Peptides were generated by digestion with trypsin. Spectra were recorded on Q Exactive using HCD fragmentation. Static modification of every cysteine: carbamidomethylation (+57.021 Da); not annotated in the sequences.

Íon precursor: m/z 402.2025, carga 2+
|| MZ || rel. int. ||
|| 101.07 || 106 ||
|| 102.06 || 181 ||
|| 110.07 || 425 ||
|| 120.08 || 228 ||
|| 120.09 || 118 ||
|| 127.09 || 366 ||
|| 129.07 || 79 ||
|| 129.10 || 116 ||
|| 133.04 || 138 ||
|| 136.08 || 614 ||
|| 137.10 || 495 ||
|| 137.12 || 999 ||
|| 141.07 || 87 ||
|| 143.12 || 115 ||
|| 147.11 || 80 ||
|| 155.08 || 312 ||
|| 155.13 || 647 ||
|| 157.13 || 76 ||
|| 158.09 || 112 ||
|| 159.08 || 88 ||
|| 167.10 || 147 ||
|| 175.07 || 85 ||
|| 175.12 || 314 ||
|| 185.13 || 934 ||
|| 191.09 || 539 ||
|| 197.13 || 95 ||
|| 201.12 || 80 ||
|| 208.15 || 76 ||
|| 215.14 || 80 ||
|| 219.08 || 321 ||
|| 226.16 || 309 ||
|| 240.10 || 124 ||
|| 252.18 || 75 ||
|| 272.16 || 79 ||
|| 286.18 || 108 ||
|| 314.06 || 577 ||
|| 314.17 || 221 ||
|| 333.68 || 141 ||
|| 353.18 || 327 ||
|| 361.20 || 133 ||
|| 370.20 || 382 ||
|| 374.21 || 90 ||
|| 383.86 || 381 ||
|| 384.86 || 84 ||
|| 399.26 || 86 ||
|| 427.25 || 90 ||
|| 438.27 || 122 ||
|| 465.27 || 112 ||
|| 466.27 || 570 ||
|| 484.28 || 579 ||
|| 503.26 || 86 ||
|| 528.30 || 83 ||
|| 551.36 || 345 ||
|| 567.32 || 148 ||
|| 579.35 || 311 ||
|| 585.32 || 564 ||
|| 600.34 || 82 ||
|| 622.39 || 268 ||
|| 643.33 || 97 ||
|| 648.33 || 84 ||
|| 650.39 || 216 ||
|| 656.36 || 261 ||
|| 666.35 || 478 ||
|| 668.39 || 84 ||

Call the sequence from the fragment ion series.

The precursor at m/z 402.2025 with charge 2+ has a neutral mass of 802.390 Da.

For the y series, read from the C-terminus and start from water plus a proton (19.018):
y1 185.13: +166.11 = R(+10.01)
y2 314.17: +129.04 = E
y3 427.25: +113.08 = L/I
y4 484.28: +57.03 = G
y5 585.32: +101.04 = T
y6 656.36: +71.04 = A
End of the y ladder to MH+: 147.04 = M(+15.99)

matched_peptide = M[+15.9949]ATGLER[+10.0083]; calculated_mass = 802.388 Da. Note that the steps do not separate L from I.

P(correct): 0.99
Marked peaks: imm. E (102.06) | b2-CH4SO (155.08) | y1 (185.13) | a2 (191.09) | b2 (219.08) | int(TGL) (272.16) | y2 (314.17) | prec-CH4SO 2+ (370.20) | y3 (427.25) | y4-H2O (466.27) | y4 (484.28) | y5-H2O (567.32) | y5 (585.32) | y6 (656.36)